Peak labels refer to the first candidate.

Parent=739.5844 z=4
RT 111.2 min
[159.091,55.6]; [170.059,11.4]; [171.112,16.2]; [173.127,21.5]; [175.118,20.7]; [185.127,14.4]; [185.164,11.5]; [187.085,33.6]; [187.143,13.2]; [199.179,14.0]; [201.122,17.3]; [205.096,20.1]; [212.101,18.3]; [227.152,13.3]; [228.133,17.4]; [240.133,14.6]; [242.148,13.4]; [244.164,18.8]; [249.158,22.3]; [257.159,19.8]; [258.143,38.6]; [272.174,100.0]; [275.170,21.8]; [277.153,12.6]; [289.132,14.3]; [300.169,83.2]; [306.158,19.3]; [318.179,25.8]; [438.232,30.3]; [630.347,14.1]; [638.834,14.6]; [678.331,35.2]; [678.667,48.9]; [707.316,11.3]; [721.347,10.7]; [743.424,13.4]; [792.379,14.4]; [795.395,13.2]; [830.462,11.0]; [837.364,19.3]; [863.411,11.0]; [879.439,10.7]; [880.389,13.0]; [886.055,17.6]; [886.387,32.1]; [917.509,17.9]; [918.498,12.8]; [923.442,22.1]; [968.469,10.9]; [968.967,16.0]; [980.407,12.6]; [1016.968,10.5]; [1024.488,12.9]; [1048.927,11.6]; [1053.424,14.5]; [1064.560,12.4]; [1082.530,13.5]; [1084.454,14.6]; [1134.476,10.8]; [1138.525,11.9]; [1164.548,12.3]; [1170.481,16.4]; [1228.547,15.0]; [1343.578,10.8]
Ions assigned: 275.170 is y2 | 438.232 is y3 | 923.442 is y7 | 1024.488 is y8 | 1228.547 is y10 | 1343.578 is y11 | 1134.476 is y19++ | 886.055 is y23+++ | 300.169 is b2 | 257.159 is y2-H2O | 258.143 is y2-NH3 | 1164.548 is y10-CH4SO | 272.174 is a2 | 242.148 is internal GLA | 318.179 is internal FGL | 159.091 is Imm-W | 886.387 is y23+++ isotope
Candidate: IWFGLATAHDFESHDGM[+15.9949]TEENLYQK
Probability: 0.90
PTMs: oxidation on M17; Molecular formula: C132H187N33O43S; Theoretical neutral mass: 2954.3181 Da; Mass error: -3.3 ppm; Explained intensity: 41%; Bonds covered: 8 of 24; Neutral mass: 2954.308 Da; Order not shown by the fragments: I1-W2, F3-A6, T7-H14, G16-M17, E19-L22, Q24-K25

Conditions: The proteins had been digested by trypsin. Instrument used: Q Exactive.